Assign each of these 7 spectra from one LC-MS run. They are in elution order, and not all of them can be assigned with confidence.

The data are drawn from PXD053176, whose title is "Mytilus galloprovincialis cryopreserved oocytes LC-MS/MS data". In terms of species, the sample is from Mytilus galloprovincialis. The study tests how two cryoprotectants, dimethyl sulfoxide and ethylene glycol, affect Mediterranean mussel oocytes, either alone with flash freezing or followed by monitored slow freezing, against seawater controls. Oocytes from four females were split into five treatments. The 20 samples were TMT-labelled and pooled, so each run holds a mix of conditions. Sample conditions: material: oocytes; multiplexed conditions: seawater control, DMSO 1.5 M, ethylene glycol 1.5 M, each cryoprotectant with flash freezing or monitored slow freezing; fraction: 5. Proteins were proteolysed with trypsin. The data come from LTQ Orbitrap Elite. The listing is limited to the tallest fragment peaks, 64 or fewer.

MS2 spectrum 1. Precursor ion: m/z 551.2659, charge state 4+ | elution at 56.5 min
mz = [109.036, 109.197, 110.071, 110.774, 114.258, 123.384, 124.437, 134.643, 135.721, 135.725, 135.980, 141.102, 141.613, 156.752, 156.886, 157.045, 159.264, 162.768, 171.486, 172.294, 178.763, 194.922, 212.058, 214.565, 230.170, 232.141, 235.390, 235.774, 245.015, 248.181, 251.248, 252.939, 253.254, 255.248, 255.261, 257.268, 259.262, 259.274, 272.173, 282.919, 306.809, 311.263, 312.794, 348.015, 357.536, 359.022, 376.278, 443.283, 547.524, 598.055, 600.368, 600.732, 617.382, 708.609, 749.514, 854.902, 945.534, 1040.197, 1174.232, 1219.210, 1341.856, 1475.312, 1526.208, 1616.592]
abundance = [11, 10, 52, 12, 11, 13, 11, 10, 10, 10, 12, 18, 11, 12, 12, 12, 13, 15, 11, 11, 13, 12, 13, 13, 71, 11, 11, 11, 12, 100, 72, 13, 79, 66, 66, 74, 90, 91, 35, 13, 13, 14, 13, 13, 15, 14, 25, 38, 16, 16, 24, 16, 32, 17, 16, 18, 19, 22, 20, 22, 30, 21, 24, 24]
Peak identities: none made
Rank 1: no reliable match

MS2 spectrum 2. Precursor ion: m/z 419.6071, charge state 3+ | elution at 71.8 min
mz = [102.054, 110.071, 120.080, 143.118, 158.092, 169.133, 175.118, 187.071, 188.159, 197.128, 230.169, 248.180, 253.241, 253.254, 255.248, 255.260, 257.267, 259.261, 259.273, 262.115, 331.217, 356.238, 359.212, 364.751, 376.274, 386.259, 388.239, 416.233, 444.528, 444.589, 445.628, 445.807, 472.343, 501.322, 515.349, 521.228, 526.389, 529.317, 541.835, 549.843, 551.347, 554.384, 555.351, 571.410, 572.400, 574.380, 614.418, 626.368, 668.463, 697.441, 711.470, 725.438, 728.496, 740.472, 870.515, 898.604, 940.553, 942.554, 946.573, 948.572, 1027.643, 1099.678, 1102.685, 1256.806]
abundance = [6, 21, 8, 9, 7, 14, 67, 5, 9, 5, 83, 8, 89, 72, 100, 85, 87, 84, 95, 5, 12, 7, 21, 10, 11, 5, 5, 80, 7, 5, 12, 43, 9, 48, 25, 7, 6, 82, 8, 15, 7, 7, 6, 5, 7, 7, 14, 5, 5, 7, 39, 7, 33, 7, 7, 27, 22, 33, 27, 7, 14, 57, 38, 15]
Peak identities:
tag ion: 230.169
b3: 529.317
b2: 416.233
y1: 175.118
a3: 501.322
y4-NH3: 711.470
y4: 728.496
y6: 898.604
y2-NH3: 515.349
b1: 359.212
p: 1256.806
y3-NH3: 614.418
a1: 331.217
y4++: 364.751
internal PVK[TMT6plex]: 554.384
y4-NH3++: 356.238
b5: 725.438
y1-NH3: 158.092
a5: 697.441
imm E: 102.054
a2: 388.239
b4: 626.368
Rank 1: [TMT6plex]-EGIPVK[TMT6plex]R (confidence 0.85)

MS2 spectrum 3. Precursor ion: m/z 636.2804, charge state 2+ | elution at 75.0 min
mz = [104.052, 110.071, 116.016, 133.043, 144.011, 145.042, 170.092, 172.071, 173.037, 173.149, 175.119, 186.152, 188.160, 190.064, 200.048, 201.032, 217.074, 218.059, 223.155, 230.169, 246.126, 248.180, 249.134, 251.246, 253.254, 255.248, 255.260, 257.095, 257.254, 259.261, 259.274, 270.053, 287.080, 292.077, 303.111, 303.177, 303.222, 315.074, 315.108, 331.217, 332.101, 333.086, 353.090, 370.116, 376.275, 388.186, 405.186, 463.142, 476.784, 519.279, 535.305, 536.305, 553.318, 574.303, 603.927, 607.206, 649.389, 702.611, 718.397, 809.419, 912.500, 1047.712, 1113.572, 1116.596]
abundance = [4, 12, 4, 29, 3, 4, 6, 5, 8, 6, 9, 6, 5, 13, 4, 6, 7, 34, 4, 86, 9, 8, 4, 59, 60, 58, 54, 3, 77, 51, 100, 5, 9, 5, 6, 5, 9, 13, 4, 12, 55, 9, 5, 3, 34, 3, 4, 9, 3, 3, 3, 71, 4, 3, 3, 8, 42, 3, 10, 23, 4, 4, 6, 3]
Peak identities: none made
Rank 1: not identified

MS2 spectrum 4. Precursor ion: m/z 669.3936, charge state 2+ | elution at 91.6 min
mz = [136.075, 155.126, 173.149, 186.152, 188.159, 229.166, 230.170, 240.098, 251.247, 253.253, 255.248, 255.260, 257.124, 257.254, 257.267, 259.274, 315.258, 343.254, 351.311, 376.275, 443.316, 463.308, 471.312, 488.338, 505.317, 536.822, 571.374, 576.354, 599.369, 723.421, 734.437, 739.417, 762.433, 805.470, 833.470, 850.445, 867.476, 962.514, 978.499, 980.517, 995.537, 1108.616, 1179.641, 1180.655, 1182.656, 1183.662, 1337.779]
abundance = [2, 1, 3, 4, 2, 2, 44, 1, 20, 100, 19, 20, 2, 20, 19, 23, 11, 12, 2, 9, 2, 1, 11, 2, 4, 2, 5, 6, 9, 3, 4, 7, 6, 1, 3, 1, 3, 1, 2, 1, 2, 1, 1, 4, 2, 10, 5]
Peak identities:
tag ion: 230.170
b1: 343.254
a1: 315.258
b2: 471.312
b3: 599.369
y1: 376.275
y4: 739.417
y3: 576.354
b4: 762.433
a3: 571.374
p: 1337.779
a4: 734.437
y2: 505.317
b5: 833.470
y5: 867.476
y6: 995.537
a2: 443.316
imm Y: 136.075
y6-NH3: 978.499
b6: 962.514
y5-NH3: 850.445
a5: 805.470
Rank 1: [TMT6plex]-LQQYAEK[TMT6plex] (confidence 0.90)

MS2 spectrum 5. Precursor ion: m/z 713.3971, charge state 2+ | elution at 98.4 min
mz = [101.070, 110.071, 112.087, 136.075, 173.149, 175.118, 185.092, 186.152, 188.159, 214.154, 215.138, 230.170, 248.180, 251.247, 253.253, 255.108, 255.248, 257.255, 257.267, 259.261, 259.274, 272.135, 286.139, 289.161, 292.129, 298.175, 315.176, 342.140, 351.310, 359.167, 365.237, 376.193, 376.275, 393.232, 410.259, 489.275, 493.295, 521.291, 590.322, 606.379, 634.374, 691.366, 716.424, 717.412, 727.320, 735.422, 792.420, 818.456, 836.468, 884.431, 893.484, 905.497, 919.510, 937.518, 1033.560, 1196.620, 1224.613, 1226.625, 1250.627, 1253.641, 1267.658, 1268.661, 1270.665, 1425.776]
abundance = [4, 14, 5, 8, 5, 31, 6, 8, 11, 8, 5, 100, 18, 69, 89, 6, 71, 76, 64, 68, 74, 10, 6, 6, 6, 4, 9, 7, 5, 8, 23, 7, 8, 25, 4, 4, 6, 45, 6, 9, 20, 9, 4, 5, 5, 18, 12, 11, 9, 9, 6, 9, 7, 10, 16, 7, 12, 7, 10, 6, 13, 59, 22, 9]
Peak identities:
tag ion: 230.170
b2: 521.291
b1: 393.232
a1: 365.237
b3: 634.374
b4: 735.422
y7: 1033.560
y5: 792.420
a3: 606.379
y1: 376.275
imm Y: 136.075
a2: 493.295
b4-H2O: 717.412
imm Q: 101.070
Rank 1: [TMT6plex]-YQLTAEDK[TMT6plex] (confidence 0.45)

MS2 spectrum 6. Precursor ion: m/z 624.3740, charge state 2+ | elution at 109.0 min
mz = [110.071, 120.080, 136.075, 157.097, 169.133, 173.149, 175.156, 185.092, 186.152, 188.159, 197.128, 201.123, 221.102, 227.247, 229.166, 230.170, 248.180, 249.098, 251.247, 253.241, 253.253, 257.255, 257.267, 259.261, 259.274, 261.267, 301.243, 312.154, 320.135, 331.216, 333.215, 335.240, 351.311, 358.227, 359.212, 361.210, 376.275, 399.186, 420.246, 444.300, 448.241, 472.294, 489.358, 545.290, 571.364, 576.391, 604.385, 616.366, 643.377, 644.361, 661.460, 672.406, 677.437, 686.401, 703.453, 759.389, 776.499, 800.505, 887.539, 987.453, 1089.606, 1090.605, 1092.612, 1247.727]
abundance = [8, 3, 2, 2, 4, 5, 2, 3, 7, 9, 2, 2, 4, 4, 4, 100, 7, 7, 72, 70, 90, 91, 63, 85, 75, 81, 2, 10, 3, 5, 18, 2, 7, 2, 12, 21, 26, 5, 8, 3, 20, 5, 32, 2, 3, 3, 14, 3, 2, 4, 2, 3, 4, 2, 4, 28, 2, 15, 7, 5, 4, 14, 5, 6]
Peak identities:
tag ion: 230.170
y2: 489.358
b5: 759.389
y1: 376.275
b1: 361.210
b2: 448.241
a1: 333.215
y5: 800.505
y3: 604.385
a2: 420.246
y6: 887.539
y4: 703.453
b4: 644.361
a4: 616.366
b3: 545.290
Rank 1: [TMT6plex]-MSPVDLK[TMT6plex] (confidence 0.90)

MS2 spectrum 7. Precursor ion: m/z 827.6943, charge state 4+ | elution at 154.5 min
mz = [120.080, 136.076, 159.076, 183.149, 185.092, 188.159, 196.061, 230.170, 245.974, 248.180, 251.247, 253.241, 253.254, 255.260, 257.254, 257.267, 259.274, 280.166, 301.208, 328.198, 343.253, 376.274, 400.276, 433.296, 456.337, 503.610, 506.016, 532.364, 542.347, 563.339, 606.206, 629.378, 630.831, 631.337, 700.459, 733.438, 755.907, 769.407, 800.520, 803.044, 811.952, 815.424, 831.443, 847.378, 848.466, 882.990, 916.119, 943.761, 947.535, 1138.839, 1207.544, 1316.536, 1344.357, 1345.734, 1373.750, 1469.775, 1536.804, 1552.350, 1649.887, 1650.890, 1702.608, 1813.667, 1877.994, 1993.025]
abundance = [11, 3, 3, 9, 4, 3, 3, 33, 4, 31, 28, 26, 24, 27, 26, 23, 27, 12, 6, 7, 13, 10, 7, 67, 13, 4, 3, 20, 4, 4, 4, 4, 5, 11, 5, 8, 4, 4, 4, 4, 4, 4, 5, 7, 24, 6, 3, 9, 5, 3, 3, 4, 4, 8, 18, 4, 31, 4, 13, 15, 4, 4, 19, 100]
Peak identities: none made
Rank 1: no reliable match